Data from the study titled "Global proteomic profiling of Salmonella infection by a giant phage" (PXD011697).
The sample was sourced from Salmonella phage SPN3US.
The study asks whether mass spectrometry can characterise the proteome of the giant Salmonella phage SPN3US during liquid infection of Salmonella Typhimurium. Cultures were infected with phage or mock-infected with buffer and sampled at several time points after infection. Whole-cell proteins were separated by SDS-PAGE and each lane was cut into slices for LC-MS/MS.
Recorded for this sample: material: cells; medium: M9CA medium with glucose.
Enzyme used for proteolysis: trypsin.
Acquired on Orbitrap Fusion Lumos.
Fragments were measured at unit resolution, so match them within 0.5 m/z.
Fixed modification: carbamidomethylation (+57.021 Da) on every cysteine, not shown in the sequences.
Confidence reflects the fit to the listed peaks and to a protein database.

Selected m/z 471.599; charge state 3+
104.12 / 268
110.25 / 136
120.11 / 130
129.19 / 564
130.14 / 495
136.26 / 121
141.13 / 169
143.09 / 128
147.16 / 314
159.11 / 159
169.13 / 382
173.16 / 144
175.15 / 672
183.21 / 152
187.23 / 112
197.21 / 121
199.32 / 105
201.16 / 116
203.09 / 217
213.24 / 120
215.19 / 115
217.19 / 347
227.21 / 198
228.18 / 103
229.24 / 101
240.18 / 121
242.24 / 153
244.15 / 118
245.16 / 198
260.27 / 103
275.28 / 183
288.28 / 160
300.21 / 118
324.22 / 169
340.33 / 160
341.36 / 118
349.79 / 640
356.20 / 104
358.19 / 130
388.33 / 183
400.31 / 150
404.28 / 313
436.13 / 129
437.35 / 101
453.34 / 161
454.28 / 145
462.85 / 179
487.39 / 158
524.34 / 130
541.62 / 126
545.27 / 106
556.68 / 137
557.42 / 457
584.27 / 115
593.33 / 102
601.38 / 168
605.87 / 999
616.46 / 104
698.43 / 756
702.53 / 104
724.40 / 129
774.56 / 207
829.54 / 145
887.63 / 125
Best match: MAPPQ[Deamidated]ISAEVLKK
How sure: 0.95
Modifications: deamidation on Q5 | Formula: C63H109N15O19S | Monoisotopic mass: 1411.7745 Da | Explained intensity: 36% | Bonds covered: 9 of 12 | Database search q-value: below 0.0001 | Stretches of unproven order: M1-A2, P4-Q5, S7-A8
Matched peaks: 104.12 [imm(M)]; 129.19 [y1-18]; 147.16 [y1]; 175.15 [a2]; 203.09 [b2]; 275.28 [y2]; 300.21 [b3]; 388.33 [y3]; 404.28 [y11^3]; 487.39 [y4]; 557.42 [y10^2]; 605.87 [y11^2]; 616.46 [y5]; 774.56 [y7]; 887.63 [y8]